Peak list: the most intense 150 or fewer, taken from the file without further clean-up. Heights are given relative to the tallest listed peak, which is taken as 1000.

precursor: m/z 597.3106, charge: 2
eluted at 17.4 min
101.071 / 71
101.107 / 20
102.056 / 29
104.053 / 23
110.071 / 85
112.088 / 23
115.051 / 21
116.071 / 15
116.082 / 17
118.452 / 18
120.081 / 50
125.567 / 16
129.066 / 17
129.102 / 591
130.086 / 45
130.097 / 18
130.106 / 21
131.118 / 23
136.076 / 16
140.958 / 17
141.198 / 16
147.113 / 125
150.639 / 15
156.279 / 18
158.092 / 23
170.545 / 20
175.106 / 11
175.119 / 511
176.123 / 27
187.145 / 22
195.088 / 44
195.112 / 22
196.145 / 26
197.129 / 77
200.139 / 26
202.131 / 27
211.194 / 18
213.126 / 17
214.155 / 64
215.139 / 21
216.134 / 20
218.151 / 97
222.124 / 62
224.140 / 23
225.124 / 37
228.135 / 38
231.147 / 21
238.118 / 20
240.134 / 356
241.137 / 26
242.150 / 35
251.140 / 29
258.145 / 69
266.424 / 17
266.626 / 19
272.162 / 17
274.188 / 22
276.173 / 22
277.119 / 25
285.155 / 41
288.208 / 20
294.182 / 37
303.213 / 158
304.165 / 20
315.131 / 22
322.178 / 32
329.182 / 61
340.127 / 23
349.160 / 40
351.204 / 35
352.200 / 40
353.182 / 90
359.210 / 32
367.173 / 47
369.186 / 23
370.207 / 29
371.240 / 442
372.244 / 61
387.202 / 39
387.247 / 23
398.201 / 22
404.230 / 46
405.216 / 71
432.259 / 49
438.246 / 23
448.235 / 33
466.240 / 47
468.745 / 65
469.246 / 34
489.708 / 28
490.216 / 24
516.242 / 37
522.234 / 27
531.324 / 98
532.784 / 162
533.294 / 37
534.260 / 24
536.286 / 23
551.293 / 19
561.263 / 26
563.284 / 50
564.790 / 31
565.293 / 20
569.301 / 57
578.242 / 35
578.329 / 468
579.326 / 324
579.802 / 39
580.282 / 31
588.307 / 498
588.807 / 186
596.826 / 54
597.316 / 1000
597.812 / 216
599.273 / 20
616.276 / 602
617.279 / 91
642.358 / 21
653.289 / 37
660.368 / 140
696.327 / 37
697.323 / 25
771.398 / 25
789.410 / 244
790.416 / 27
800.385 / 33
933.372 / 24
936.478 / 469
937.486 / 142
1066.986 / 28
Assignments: 175.119 -> y1, 303.213 -> y2, 432.259 -> y3, 531.324 -> y4, 660.368 -> y5, 789.410 -> y6, 936.478 -> y7, 468.745 -> y7++, 532.784 -> y8++, 258.145 -> b2, 405.216 -> b3, 534.260 -> b4, 158.092 -> y1-NH3, 642.358 -> y5-H2O, 322.178 -> y5-NH3++, 771.398 -> y6-H2O, 240.134 -> b2-H2O, 387.202 -> b3-H2O, 516.242 -> b4-H2O, 102.056 -> a1, 588.307 -> precursor-H2O++, 597.316 -> precursor++, 276.173 -> internal KF, 277.119 -> internal FE, 101.107 -> imm K, 112.088 -> imm R-NH3, 120.081 -> imm F, 176.123 -> y1 iso1, 241.137 -> b2-H2O iso1, 469.246 -> y7++ iso1, 588.807 -> precursor-H2O++ iso1, 597.812 -> precursor++ iso1, 790.416 -> y6 iso1, 937.486 -> y7 iso1
Match: EKFEEVEKR [0.99]
Modifications: none | Monoisotopic mass: 1192.6088 Da | Mass error: -1.8 ppm | Share of listed intensity explained: 47% | Protein's organism: Marchantia polymorpha | Measured neutral mass: 1192.607 Da | Order not fixed by the main ion series: none

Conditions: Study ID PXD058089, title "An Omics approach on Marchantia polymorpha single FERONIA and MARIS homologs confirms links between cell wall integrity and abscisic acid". Source species: Marchantia polymorpha. The sample: run type: fraction series; material: thallus with rhizoids; pooled conditions: Tak-1, Tak-2, Mpfer-1, Mpmri-1; extract: strong cation exchange fractionation; fraction: SCX fraction 8. The protease here was trypsin. Spectra were recorded on Q Exactive Plus using HCD fragmentation.